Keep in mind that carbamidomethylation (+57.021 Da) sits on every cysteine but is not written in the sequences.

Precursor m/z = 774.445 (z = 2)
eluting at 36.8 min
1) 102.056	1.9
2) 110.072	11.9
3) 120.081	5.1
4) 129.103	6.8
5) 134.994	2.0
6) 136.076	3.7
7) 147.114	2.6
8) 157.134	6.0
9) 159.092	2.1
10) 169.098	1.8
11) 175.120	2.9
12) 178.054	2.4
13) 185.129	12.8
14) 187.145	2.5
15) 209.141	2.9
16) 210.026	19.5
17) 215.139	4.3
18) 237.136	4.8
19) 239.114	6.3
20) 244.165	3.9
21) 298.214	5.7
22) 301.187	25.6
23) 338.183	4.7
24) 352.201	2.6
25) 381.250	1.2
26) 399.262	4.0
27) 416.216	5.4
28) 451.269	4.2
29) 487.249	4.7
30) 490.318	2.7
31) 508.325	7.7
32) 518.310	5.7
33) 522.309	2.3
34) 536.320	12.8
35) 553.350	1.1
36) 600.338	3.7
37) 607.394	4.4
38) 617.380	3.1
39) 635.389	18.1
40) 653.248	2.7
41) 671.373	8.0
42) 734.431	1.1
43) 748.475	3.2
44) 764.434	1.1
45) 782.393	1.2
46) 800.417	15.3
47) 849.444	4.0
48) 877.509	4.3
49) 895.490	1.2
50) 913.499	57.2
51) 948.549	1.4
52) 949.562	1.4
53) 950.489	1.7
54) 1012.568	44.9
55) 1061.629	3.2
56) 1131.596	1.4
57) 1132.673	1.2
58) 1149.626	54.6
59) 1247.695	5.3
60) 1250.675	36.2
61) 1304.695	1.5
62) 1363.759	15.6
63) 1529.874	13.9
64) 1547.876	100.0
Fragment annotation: 147.11 is y1; 244.17 is y2; 301.19 is y3; 416.22 is y4; 487.25 is y5; 600.34 is y6; 671.37 is y7; 800.42 is y8; 913.50 is y9; 1012.57 is y10; 1149.63 is y11; 1250.68 is y12; 1363.76 is y13; 185.13 is b2; 298.21 is b3; 399.26 is b4; 536.32 is b5; 635.39 is b6; 748.48 is b7; 877.51 is b8; 948.55 is b9; 1061.63 is b10; 1132.67 is b11; 1247.70 is b12; 1304.70 is b13; 129.10 is y1-18; 782.39 is y8-18; 895.49 is y9-18; 1131.60 is y11-18; 381.25 is b4-18; 518.31 is b5-18; 617.38 is b6-18; 522.31 is b10-18(2+); 157.13 is a2; 508.33 is a5; 607.39 is a6; 1547.88 is parent; 187.15 is internal LT-28; 209.14 is internal HV-28; 215.14 is internal LT; 237.14 is internal HV; 239.11 is internal TH; 338.18 is internal THV; 352.20 is internal LTH; 451.27 is internal LTHV; 102.06 is Imm-E; 110.07 is Imm-H
Proposed peptide: ALLTHVLEALADGPK
Assignment confidence: 0.99
Modified residues: none | Matched intensity: 89% | Backbone bonds with an ion: 13 of 14 | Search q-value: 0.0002 | Order taken from the database: A1-L2

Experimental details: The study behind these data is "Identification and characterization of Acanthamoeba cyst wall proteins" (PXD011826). Sample: Acanthamoeba castellanii str. Neff. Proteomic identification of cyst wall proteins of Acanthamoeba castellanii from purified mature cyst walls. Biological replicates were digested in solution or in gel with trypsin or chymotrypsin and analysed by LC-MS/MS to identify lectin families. Sample details: strain: Neff; material: purified mature cyst walls. Digestion protease: trypsin.